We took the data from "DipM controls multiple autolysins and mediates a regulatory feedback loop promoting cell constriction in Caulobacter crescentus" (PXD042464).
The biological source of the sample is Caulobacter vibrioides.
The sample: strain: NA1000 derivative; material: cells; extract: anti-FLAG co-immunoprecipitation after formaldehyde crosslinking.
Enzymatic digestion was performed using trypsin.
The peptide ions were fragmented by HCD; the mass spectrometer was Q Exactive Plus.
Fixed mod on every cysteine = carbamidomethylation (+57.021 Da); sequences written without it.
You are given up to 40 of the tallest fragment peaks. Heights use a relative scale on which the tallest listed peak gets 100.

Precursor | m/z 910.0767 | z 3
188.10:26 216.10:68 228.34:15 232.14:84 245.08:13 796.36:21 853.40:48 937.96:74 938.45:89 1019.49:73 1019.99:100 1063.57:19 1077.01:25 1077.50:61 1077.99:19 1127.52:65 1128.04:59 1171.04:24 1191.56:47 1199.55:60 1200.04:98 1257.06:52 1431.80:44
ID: NTDGSTDYGILQINSRWWCNDGR - fairly high
Modifications: only the fixed ones | Calculated monoisotopic mass: 2727.2096 Da | Share of listed intensity explained: 70% | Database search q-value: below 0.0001 | Taxon: Gallus gallus
Assignments:
* 188.10 = a2
* 216.10 = b2
* 232.14 = y2
* 796.36 = y12²⁺
* 937.96 = y15²⁺
* 1019.49 = y16²⁺
* 1019.99 = y16²⁺ M+1
* 1077.01 = y17²⁺
* 1077.50 = y17²⁺ M+1
* 1127.52 = y18²⁺
* 1171.04 = y19²⁺
* 1199.55 = y20²⁺
* 1200.04 = y20²⁺ M+1
* 1257.06 = y21²⁺